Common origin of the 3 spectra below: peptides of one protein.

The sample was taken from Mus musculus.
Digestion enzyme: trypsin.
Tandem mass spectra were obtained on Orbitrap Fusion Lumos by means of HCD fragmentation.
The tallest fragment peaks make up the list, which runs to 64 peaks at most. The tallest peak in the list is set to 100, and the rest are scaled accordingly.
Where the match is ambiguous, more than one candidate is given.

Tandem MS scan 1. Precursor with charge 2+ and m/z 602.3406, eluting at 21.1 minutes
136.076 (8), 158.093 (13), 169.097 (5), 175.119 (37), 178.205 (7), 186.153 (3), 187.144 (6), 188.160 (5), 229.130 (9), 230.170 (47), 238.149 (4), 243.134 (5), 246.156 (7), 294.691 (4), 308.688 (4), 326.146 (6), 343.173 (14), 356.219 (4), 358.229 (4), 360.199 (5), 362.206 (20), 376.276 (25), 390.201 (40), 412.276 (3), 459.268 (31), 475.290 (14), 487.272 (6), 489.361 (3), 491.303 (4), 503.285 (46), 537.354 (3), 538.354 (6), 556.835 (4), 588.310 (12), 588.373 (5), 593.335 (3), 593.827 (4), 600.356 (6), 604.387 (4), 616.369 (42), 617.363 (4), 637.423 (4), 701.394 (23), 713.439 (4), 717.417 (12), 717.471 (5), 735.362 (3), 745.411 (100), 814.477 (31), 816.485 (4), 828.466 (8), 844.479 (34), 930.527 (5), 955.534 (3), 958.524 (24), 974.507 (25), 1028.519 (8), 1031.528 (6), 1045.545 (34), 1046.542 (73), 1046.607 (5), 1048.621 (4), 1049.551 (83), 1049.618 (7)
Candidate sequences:
* (tmt)-C(cam)IIEVNAR (0.99)
Matched peaks: 175.119 -> y_1; 246.156 -> y_2; 360.199 -> y_3; 459.268 -> y_4; 588.310 -> y_5; 701.394 -> y_6; 814.477 -> y_7; 390.201 -> b_1; 503.285 -> b_2; 616.369 -> b_3; 745.411 -> b_4; 844.479 -> b_5; 958.524 -> b_6; 158.093 -> y_1-17; 229.130 -> y_2-17; 343.173 -> y_3-17; 362.206 -> a_1; 475.290 -> a_2; 588.373 -> a_3; 717.417 -> a_4; 816.485 -> a_5; 930.527 -> a_6; 593.335 -> prec-18^2+; 593.827 -> prec-17^2+; 243.134 -> int(IE); 356.219 -> int(IIE); 230.170 -> intact tag

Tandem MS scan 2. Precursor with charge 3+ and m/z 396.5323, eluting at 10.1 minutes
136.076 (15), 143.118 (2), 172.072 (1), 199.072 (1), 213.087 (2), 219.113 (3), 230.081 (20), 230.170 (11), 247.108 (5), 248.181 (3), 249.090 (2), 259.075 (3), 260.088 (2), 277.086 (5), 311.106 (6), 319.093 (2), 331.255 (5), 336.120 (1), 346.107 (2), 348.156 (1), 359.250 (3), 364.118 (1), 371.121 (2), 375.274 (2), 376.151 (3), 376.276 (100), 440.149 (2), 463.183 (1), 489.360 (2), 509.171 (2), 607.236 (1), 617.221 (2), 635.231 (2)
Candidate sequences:
* YM(ox)ESDGIK(tmt) (0.98)
Matched peaks: 376.276 -> y_1; 489.360 -> y_2; 311.106 -> b_2; 440.149 -> b_3; 359.250 -> y_1-17; 247.108 -> b_2-64; 376.151 -> b_3-64; 463.183 -> b_4-64; 509.171 -> b_4-18; 635.231 -> b_6-64; 249.090 -> int(M(ox)E-28); 259.075 -> int(M(ox)E-18); 260.088 -> int(SDG); 277.086 -> int(M(ox)E); 346.107 -> int(M(ox)ES-18); 364.118 -> int(M(ox)ES); 136.076 -> Imm-Y; 230.170 -> intact tag

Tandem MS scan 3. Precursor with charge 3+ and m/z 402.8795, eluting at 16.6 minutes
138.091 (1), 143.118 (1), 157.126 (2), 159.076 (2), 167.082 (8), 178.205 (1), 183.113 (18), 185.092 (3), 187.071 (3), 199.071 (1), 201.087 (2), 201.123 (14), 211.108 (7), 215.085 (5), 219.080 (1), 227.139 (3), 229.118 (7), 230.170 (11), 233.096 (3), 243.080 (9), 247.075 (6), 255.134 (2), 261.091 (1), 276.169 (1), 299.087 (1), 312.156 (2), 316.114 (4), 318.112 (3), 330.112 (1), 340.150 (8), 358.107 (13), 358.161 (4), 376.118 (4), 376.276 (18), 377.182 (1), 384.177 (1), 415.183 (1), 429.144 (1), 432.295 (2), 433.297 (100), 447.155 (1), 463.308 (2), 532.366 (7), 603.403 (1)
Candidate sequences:
* EVEMDAVGK(tmt) (0.99)
Matched peaks: 376.276 -> y_1; 433.297 -> y_2; 532.366 -> y_3; 603.403 -> y_4; 229.118 -> b_2; 358.161 -> b_3; 211.108 -> b_2-18; 340.150 -> b_3-18; 201.123 -> a_2; 159.076 -> int(DA-28); 187.071 -> int(DA); 219.080 -> int(MD-28); 233.096 -> int(EM-28); 243.080 -> int(EM-18); 247.075 -> int(MD); 261.091 -> int(EM); 318.112 -> int(MDA); 358.107 -> int(EMD-18); 376.118 -> int(EMD); 447.155 -> int(EMDA); 230.170 -> intact tag

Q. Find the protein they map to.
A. Carbamoyl-phosphate synthase [ammonia], mitochondrial (Cps1, Q8C196).

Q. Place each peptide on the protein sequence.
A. YMESDGIK (120-127), CIIEVNAR (711-718), EVEMDAVGK (1175-1183).

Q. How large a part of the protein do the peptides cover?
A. covered=25; length=1500 residues; coverage=2%